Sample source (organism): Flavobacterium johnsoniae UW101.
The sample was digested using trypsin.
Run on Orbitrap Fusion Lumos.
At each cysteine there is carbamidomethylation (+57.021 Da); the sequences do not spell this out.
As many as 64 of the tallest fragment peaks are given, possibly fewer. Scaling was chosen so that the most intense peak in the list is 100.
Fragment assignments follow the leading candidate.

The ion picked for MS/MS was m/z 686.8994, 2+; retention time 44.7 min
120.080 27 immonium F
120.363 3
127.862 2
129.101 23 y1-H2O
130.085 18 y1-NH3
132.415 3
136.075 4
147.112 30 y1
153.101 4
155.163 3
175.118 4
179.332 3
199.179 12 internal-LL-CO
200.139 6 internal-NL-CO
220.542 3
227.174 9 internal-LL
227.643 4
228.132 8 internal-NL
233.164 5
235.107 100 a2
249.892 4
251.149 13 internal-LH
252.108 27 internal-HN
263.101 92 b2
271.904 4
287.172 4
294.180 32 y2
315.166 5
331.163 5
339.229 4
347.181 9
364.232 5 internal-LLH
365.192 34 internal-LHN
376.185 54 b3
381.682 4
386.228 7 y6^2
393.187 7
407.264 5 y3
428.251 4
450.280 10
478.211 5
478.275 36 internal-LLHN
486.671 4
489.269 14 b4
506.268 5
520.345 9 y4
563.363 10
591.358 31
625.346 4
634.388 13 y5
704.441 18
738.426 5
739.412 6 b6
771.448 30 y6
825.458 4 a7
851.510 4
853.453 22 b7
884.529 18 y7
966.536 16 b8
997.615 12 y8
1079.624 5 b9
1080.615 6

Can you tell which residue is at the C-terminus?
Lysine, written K.

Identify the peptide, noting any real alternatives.
#1 DFLLLHNLIFK (firm, 99%)